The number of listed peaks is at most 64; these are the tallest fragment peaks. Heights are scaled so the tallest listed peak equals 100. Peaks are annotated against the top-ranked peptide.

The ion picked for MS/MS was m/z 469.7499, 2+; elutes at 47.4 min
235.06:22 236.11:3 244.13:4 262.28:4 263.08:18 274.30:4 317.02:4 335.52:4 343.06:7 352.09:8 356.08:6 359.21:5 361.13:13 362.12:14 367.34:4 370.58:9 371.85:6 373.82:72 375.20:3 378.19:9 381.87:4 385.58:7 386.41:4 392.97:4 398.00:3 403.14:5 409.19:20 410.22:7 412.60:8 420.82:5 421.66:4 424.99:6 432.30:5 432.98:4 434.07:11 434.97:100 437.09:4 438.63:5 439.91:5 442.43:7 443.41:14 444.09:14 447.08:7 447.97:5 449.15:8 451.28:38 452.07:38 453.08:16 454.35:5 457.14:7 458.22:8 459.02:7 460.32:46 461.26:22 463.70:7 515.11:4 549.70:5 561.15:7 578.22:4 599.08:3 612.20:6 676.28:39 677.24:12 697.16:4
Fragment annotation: 361.13 = y3 +VSR, 676.28 = y6 +DSL, 263.08 = b2 +YV, 378.19 = b3 +D, 578.22 = b5 +SL, 447.08 = b4-H2O, 235.06 = a2, 460.32 = p-H2O^2
Sequences that fit:
* YVDSLVSR, probability 85%
Modifications: none
Matched intensity: 21%
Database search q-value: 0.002
Neutral mass: 937.485 Da

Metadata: Organism: Pieris rapae rapae. The sample: health: wild-caught adult male. Proteolysis was carried out with trypsin. Tandem mass spectra were obtained on Orbitrap Fusion Lumos by means of CID fragmentation. Low-resolution MS/MS; allow 0.5 m/z on fragment masses.